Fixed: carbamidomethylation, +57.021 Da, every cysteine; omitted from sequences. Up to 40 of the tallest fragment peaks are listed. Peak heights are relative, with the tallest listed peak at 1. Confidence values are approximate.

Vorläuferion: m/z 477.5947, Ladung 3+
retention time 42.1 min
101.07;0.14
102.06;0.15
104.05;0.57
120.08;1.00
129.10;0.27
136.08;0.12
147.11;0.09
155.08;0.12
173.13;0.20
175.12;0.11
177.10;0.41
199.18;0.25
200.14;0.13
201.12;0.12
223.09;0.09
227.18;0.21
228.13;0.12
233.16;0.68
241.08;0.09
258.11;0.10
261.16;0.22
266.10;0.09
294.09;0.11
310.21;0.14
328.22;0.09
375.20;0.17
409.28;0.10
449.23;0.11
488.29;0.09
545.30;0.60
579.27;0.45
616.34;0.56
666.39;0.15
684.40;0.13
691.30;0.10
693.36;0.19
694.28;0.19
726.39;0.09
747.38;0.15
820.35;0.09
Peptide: ILTVQEMAGLNNK
Probability: 99%
Theoretical neutral mass: 1429.7599 Da; Mass error: +1.7 ppm; Intensity explained: 53%; Backbone bonds with an ion: 9 of 12; Source protein: MORC family CW-type zinc finger protein 4 (MORC4, Q8TE76); Residues: 511-523; Protein's organism: Homo sapiens; Observed mass: 1429.762 Da; Residues whose order the peaks leave open: V4-E6
Explained peaks: [(101.07, "imm(Q)"), (102.06, "imm(E)"), (104.05, "imm(M)"), (129.10, "y1-H2O"), (147.11, "y1"), (173.13, "int TV-CO"), (199.18, "a2"), (200.14, "int VQ-CO"), (201.12, "int TV"), (227.18, "b2"), (228.13, "int VQ"), (258.11, "int QE"), (261.16, "y2"), (310.21, "b3-H2O"), (328.22, "b3"), (375.20, "y3"), (409.28, "b4-H2O"), (488.29, "y4"), (545.30, "y5"), (616.34, "y6"), (666.39, "b6-H2O"), (747.38, "y7")]

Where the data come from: Sample from Homo sapiens. The sample: strain: HEK293T; medium: DMEM with 10% fetal calf serum and 2 mM glutamine; method: Q Exactive, HCD, label-free. Proteins were subjected to digestion with trypsin. Precursors were fragmented using HCD.